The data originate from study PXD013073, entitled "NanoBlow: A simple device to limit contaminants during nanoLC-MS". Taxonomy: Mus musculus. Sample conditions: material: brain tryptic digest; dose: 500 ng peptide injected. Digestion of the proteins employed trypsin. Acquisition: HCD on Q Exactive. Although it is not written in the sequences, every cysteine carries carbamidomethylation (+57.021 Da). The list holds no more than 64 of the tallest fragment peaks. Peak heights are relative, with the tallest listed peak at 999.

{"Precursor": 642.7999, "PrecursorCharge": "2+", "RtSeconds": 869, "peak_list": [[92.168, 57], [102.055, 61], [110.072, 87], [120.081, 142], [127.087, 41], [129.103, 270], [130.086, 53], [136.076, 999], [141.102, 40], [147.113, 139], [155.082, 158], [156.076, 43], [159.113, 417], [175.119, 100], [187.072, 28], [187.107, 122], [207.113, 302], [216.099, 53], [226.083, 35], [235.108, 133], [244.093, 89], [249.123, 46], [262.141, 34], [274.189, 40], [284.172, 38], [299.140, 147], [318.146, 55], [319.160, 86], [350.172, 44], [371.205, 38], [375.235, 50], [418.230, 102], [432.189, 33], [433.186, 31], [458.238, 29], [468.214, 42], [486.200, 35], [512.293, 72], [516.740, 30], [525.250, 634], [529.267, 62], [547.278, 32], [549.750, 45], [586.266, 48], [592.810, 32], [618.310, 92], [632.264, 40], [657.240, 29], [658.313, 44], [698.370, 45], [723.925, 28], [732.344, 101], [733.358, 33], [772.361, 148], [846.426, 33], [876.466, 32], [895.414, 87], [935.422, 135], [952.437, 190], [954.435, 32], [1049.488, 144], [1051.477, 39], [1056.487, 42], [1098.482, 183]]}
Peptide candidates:
- SVYYNEASSHK (high)
PTMs: none
Chemical formula: C56H81N15O20
Mass error: +5.5 ppm
Explained intensity: 44%
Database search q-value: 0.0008
Protein match: Tubulin beta-3 chain (Tubb3, Q9ERD7)
Position in protein: 48-58
Taxon: Mus musculus
Observed mass: 1283.585 Da
Cleavage: one end was not made by the enzyme
Order taken from the database: S1-V2
Fragment ions: immonium Y 136.08; a2 159.11; y1-H2O 129.10; y9 1098.48; y7 772.36; y1 147.11; y8 935.42; b2 187.11; immonium H 110.07; y5 529.27; immonium E 102.06; y1-NH3 130.09; y9 2+ 549.75; y6 658.31; b3 350.17; y8 2+ 468.21; y2 284.17; y3 371.21; y4 458.24